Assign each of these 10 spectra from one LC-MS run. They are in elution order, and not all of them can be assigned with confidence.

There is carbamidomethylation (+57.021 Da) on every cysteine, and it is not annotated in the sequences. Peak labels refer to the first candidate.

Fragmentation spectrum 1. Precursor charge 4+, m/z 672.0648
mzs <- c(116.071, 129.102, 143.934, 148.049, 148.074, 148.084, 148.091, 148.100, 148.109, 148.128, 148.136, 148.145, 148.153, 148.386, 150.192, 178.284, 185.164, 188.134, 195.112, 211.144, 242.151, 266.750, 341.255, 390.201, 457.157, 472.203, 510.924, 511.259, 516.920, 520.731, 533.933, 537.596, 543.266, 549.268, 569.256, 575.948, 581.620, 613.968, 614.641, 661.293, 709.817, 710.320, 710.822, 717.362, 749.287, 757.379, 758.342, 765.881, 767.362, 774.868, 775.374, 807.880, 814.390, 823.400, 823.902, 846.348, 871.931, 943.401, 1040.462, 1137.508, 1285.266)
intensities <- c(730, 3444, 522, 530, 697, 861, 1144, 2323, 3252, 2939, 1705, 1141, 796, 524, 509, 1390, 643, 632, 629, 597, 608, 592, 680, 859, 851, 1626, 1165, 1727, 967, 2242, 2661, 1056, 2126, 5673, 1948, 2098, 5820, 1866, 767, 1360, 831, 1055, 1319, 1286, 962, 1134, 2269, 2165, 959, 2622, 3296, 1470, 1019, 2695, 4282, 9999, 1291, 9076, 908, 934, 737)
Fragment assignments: 390.201 y3; 749.287 y6; 846.348 y7; 943.401 y8; 472.203 y8++; 1040.462 y9; 520.731 y9++; 1137.508 y10; 569.256 y10++; 341.255 b3; 717.362 b11++; 774.868 b12++; 516.920 b12+++; 823.400 b13++; 549.268 b13+++; 871.931 b14++; 581.620 b14+++; 613.968 b15+++; 129.102 y1-H2O; 211.144 b2-NH3; 814.390 b13-H2O++; 195.112 PP internal; 242.151 IQ internal; 457.157 PEDD internal; 775.374 b12++ isotope; 823.902 b13++ isotope
Peptide call: KVIQWCTHHKDDPPPPEDDENK [90%]
Modifications: only the fixed ones; Theoretical neutral mass: 2684.2289 Da; Matched intensity: 59%; Residues the ladder does not order: K1-I3, Q4-D11, E17-D19, E20-K22

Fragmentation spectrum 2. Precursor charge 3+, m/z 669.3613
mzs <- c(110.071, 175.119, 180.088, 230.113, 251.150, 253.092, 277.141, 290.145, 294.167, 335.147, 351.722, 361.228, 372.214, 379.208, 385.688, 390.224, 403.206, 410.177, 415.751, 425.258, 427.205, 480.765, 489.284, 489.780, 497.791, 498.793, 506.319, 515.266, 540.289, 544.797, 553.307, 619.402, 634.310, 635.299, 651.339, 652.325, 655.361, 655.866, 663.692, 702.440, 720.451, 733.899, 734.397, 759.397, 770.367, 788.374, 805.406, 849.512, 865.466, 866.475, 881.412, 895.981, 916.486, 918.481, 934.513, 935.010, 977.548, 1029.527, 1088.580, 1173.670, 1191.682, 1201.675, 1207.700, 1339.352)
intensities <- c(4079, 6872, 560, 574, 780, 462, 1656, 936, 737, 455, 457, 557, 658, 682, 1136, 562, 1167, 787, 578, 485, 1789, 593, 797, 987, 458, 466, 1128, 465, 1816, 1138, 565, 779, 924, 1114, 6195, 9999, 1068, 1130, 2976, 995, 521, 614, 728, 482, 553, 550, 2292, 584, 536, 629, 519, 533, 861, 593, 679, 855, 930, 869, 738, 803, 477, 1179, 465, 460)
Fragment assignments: no ion series assigned
Peptide call: unknown

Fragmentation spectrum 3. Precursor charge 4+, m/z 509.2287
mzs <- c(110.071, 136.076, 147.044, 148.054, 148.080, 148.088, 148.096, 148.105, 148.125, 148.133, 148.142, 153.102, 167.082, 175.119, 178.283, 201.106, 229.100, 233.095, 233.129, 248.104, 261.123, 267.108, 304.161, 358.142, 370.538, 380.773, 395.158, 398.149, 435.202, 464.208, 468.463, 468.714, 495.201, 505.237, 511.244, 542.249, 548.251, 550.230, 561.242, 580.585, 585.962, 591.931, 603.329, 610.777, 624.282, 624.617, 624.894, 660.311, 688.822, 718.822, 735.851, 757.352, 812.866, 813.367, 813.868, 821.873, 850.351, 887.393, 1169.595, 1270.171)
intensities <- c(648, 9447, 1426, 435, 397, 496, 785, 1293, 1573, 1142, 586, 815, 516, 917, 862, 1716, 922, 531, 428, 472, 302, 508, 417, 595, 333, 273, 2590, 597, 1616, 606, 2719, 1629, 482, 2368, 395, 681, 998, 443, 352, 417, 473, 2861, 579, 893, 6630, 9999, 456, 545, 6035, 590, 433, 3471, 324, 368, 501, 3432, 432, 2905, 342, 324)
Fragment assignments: 175.119 y1; 304.161 y2; 435.202 y3; 550.230 y4; 850.351 y6; 561.242 y8++; 610.777 y9++; 660.311 y10++; 688.822 y11++; 757.352 y12++; 505.237 y12+++; 821.873 y13++; 548.251 y13+++; 887.393 y14++; 591.931 y14+++; 624.282 y15+++; 468.463 y15++++; 261.123 b2; 812.866 y13-H2O++; 813.367 y13-NH3++; 233.129 a2; 201.106 PM-CO internal; 229.100 PM internal; 267.108 EH internal; 358.142 PME internal; 398.149 MEH internal; 495.201 PMEH internal; 110.071 immonium H; 136.076 immonium Y; 468.714 y15++++ isotope; 624.617 y15+++ isotope; 813.868 y13-NH3++ isotope
Peptide call: YPMEHGVVRDWNDMER [99%]
Modifications: none; Theoretical neutral mass: 2032.8884 Da; Matched intensity: 77%; Residues the ladder does not order: R9-D10, W11-N12

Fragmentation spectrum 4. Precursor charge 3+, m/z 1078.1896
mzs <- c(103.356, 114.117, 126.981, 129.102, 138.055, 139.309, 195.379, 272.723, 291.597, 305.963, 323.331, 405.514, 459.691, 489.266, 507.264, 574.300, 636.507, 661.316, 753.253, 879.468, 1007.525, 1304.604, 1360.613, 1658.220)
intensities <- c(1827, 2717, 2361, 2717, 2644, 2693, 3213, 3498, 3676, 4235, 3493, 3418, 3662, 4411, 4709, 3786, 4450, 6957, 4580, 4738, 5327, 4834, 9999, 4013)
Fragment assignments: no ion series assigned
Peptide call: no reliable match

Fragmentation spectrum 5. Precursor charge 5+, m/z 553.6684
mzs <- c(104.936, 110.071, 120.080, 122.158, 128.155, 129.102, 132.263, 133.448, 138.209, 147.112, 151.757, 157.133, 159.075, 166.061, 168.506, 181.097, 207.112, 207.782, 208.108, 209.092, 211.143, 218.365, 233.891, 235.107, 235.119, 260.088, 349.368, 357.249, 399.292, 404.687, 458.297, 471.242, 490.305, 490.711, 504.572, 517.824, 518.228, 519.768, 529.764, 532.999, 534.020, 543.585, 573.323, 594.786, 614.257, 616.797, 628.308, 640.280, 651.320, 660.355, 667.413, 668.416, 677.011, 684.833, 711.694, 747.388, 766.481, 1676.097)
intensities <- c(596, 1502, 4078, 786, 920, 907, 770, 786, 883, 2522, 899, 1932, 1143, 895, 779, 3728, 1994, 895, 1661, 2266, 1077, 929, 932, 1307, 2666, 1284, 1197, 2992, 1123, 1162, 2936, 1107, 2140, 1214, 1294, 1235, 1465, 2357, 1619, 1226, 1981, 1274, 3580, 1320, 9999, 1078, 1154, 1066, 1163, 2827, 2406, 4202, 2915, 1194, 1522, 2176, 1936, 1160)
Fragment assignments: 147.112 y1; 357.249 y3; 458.297 y4; 573.323 y5; 660.355 y6; 747.388 y7; 616.797 y11++; 711.694 y19+++; 129.102 y1-H2O; 208.108 b2-H2O; 209.092 b2-NH3; 614.257 b6-H2O; 260.088 SGD internal; 110.071 immonium H; 120.080 immonium F
Peptide call: QPFSGDPHMVSVHIHFSNSSDTPIK [90%]
Modifications: none; Theoretical neutral mass: 2763.3075 Da; Matched intensity: 40%; Residues the ladder does not order: Q1-D6, P7-I14, H15-N18, P23-I24

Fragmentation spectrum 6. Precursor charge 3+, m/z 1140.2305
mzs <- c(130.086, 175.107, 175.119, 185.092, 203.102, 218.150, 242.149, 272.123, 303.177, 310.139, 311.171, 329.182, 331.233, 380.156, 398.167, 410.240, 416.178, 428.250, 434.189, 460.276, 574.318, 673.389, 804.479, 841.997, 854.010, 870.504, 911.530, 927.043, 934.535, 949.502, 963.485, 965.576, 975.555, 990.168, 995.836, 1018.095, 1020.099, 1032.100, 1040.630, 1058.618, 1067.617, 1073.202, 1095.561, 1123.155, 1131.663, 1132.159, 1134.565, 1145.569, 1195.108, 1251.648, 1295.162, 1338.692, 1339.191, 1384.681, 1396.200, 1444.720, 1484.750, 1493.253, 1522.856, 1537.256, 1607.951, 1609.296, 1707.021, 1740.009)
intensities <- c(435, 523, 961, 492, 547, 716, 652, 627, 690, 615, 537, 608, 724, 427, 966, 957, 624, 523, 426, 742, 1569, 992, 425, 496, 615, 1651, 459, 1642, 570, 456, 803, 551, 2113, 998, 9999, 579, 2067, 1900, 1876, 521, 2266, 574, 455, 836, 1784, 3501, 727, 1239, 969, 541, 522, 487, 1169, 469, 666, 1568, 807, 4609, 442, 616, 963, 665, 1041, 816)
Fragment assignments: no ion series assigned
Peptide call: unassigned

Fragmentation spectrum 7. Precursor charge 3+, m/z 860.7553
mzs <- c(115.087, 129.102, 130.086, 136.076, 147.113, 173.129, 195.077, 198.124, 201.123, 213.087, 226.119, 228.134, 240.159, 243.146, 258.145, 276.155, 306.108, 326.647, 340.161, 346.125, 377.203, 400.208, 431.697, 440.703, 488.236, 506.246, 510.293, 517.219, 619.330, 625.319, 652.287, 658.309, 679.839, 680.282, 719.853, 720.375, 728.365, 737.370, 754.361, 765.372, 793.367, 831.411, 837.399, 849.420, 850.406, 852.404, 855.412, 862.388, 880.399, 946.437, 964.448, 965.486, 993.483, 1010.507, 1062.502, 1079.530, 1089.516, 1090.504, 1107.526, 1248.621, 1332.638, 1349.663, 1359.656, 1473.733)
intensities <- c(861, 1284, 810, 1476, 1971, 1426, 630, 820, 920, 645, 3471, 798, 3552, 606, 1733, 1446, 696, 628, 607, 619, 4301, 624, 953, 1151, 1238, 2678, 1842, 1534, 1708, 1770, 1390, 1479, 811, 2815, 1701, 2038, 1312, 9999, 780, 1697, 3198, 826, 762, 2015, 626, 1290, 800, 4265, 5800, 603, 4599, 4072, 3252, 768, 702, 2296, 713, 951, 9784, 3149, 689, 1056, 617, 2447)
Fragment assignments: no ion series assigned
Peptide call: no peptide assigned

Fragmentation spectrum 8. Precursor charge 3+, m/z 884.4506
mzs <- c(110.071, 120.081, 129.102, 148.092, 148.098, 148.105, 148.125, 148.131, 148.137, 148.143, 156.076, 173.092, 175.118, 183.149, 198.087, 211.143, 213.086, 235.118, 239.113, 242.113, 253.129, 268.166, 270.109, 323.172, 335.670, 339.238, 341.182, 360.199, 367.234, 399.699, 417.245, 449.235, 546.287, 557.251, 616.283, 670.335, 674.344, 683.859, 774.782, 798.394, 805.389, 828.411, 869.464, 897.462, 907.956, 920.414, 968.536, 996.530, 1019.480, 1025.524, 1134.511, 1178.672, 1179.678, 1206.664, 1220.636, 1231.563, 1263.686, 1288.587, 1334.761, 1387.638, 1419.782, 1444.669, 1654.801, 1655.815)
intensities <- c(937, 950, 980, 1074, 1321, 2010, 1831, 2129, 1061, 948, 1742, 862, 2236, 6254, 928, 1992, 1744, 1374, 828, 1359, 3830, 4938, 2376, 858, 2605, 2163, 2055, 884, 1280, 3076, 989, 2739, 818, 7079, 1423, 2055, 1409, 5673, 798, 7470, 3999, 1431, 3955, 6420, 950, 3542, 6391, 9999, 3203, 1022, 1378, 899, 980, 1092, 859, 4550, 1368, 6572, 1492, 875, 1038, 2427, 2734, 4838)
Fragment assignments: no ion series assigned
Peptide call: unknown

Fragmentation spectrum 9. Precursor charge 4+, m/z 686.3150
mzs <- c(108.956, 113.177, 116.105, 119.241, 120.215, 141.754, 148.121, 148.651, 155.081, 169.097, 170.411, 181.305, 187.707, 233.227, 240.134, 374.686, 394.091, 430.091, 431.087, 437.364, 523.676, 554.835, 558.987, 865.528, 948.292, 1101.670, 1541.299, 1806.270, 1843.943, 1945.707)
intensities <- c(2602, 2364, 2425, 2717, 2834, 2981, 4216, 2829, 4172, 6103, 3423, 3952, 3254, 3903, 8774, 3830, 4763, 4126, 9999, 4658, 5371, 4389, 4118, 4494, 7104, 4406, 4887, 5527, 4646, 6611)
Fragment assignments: no ion series assigned
Peptide call: not identified

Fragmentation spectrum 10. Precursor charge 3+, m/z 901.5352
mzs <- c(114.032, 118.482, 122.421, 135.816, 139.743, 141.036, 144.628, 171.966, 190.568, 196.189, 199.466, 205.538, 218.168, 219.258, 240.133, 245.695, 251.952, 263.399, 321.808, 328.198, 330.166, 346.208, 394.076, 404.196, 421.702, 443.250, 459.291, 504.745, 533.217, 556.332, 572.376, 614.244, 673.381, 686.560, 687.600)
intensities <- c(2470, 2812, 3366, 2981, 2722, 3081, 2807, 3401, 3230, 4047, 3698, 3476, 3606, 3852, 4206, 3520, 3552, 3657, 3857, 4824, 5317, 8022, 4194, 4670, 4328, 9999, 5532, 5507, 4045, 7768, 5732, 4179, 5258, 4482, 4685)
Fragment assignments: no ion series assigned
Peptide call: none found

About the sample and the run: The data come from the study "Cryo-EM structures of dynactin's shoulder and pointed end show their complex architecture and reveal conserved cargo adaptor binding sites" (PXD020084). The sample is from Homo sapiens. Structural study of the dynactin complex combining cryo-EM with crosslinking mass spectrometry to build models of the shoulder and pointed end. Purified dynactin was crosslinked with BS3, digested, and crosslinked peptides were enriched by strong cation exchange and size exclusion chromatography fractionation before LC-MS/MS; crosslinks support subunit assignment. Sample details: run type: fraction series; material: purified dynactin complex from brain; treatment: BS3 crosslinking; dose: 1.5 mM BS3; time: 2 hours crosslinking at 4 °C; extract: peptide size exclusion crosslink enrichment; fraction: SEC fraction 10. Protein digestion was performed with trypsin. Instrument of acquisition: Orbitrap Fusion Lumos.